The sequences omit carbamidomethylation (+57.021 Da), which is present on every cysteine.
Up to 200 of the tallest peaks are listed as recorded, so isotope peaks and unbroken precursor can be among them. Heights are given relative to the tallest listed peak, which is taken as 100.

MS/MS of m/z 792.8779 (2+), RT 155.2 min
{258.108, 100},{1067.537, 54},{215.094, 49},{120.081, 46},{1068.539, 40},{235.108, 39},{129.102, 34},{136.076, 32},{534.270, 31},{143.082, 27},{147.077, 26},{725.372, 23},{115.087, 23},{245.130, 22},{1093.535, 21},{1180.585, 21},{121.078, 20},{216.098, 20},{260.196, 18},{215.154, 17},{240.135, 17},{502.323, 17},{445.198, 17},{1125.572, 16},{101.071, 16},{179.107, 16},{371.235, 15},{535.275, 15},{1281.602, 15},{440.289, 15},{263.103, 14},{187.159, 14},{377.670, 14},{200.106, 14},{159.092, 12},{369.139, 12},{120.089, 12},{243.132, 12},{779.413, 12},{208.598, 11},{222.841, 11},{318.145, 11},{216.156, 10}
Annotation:
115.09  a2
120.08  immonium F
143.08  b2
258.11  b3
260.20  y2
502.32  y4
1093.54  y9
1180.59  y10
Peptide call: AADFSTDDM(ox)ILEKL (confidence 90%)
Molecular formula: C68H109N15O26S
Calculated mass: 1583.7389 Da
Intensity explained: 28%
Bonds covered: 6 of 13
Observed mass: 1583.741 Da
Stretches of unproven order: T6-I10, L11-E12, K13-L14

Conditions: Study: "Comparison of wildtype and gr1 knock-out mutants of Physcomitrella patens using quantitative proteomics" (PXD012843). The analysed material came from Physcomitrium patens. Sample conditions: material: protonema; treatment: low light; mixed genotypes: wild type background (plastid roGFP2 sensor line) and gr1 knockout. Digest: trypsin. Fragmentation: HCD; instrument: Q Exactive.